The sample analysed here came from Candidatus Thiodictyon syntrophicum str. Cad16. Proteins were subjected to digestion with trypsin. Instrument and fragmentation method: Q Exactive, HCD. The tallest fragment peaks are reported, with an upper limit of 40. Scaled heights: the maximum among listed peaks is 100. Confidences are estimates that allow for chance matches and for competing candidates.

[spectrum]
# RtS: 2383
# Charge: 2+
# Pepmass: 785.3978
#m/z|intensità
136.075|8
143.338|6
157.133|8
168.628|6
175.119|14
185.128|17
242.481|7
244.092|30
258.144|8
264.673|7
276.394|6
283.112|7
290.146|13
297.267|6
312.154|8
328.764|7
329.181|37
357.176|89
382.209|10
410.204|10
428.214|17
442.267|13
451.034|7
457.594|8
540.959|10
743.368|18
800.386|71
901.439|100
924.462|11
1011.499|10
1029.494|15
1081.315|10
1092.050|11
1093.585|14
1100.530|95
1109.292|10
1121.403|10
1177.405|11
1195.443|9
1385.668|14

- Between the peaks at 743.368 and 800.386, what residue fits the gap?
  Delta = 57.018; match: glycine (G) (residue mass 57.021).

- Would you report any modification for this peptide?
  None.

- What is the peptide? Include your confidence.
  IAGDIAQTGPQVEDR - very strong, 99%

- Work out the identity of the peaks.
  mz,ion
157.133,a2
175.119,y1
185.128,b2
244.092,internal AGD
290.146,y2
329.181,a4
357.176,b4
382.209,internal GPQV
428.214,internal DIAQ
743.368,y6
800.386,y7
901.439,y8
1029.494,y9
1100.530,y10
1385.668,y13

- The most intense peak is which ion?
  The ion at m/z 901.439 is y8, corresponding to the last 8 residues (TGPQVEDR), charge 1+.